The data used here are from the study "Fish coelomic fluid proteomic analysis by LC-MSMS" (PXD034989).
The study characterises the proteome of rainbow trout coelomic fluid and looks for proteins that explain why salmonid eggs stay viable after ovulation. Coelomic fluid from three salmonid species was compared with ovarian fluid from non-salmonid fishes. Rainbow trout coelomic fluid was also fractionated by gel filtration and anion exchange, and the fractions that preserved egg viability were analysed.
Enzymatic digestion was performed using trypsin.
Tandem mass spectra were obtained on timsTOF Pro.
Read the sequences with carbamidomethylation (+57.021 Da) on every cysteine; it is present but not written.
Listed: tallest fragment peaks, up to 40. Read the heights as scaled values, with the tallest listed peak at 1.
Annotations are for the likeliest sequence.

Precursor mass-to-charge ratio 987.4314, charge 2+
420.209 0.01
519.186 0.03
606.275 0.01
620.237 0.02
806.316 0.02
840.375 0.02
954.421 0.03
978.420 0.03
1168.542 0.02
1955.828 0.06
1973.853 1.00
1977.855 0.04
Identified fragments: 420.21 y4 | 606.28 y6 | 840.38 y8 | 954.42 y9 | 1168.54 y11 | 519.19 b4 | 620.24 b5 | 806.32 b6 | 978.42 precursor-H2O 2+ | 1973.85 precursor
Candidate peptides:
1) DKCDTWTINSFADGESK	90%
PTMs: only the fixed ones; Monoisotopic mass: 1972.8473 Da; Neutral mass: 1972.848 Da; Residues the ladder does not order: D1-D4, T7-I8, S10-F11, A12-D13, G14-K17